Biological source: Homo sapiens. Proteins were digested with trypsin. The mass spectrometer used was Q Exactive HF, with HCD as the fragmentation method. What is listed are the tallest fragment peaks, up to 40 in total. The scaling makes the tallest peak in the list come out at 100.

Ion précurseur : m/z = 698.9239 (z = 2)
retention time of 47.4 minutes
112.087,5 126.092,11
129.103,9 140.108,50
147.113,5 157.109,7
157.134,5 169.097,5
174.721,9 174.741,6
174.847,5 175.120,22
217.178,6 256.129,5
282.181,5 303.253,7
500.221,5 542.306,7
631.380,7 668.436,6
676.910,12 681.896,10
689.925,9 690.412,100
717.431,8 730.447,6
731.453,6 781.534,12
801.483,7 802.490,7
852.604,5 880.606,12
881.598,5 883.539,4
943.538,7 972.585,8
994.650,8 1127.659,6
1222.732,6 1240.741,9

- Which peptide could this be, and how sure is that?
  1) RLK(prop)TLLVNNNR | 90%

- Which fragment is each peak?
  y1 175.120
y8 943.538
y9 1127.659
y10 1240.741
b6 781.534
b7 880.606
b8 994.650
b10 1222.732
y1-H2O 157.109
y4-NH3 500.221
a7 852.604
parent-H2O^2 689.925
parent-NH3^2 690.412
R-NH3 immonium 112.087